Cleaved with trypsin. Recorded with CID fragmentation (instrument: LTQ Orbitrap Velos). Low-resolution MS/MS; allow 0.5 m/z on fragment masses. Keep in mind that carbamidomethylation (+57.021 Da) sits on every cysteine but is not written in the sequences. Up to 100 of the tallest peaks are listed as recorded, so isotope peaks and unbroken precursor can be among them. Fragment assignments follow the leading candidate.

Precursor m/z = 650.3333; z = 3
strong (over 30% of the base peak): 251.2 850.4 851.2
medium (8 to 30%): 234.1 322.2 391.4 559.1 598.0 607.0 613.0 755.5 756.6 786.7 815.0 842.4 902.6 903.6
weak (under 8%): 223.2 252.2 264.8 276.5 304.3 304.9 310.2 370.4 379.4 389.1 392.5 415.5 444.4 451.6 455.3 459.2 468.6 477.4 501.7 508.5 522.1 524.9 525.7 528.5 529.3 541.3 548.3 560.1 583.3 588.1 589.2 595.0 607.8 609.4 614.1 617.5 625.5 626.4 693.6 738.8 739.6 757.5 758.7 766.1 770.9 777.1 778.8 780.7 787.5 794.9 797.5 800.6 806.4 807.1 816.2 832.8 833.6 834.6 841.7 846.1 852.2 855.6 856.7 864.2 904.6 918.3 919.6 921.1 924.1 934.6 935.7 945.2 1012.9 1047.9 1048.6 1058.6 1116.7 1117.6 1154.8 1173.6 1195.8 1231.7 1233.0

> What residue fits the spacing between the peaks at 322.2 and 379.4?
The step is 57.2; glycine (G) has residue mass 57.0 and matches it.

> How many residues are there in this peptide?
Number of residues: 17.

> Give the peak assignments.
y3 391.4
y4 528.5
y6 755.5
y7 902.6
y9 1116.7
y9^2 559.1
y10 1231.7
y15^2 850.4
y16^3 613.0
b2 251.2
b3 322.2
b4 379.4
b9 934.6
b11^2 598.0
y3 isotope 392.5
y4 isotope 529.3
y9 isotope 1117.6

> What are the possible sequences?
{"IHAGPLEDTLFLNHSER": "high, 99%"}